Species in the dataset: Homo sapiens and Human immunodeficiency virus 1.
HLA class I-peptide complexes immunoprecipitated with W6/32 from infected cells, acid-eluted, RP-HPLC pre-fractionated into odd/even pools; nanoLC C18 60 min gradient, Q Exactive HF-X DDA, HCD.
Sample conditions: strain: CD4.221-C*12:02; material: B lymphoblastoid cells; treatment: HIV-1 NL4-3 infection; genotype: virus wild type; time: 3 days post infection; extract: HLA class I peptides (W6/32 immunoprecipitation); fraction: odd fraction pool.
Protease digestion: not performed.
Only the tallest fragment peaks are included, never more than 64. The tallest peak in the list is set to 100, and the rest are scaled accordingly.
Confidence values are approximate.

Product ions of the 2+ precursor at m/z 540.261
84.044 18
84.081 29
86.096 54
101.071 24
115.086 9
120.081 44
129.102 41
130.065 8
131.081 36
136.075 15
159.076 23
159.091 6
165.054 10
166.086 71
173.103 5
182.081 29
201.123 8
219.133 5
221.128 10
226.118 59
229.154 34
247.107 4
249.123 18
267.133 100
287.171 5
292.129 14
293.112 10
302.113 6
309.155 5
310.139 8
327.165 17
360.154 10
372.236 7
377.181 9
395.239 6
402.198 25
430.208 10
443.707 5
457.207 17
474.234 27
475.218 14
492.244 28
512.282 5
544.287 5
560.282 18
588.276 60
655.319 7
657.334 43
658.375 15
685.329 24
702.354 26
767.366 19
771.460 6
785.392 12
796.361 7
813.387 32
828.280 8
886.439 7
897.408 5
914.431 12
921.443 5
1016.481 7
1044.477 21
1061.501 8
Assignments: 166.086 is y1 +F; 267.133 is y2 +T; 492.244 is y4 +PQ; 921.443 is y7 +KDW; 159.076 is b2 +SA; 287.171 is b3 +K; 402.198 is b4 +D; 588.276 is b5 +W; 685.329 is b6 +P; 813.387 is b7 +Q; 914.431 is b8 +T; 249.123 is y2-H2O; 377.181 is y3-H2O; 474.234 is y4-H2O; 475.218 is y4-NH3; 796.361 is b7-NH3; 897.408 is b8-NH3; 131.081 is a2; 560.282 is a5; 657.334 is a6; 785.392 is a7; 886.439 is a8; 226.118 is internal PQ; 302.113 is internal DW; 309.155 is internal PQT-H2O; 327.165 is internal PQT; 430.208 is internal KDW; 84.044 is Q-NH3 immonium; 84.081 is K-NH3 immonium; 101.071 is Q immonium; 120.081 is F immonium; 159.091 is W immonium
Proposed sequence: SAKDWPQTF (confident, 99%)
Mods: none
Elemental formula: C50H70N12O15
Theoretical neutral mass: 1078.5084 Da
Explained intensity: 65%
Protein: Trafficking protein particle complex subunit 9 (TRAPPC9, Q96Q05)
Location: 88-96
Protein's organism: Homo sapiens
Observed mass: 1078.507 Da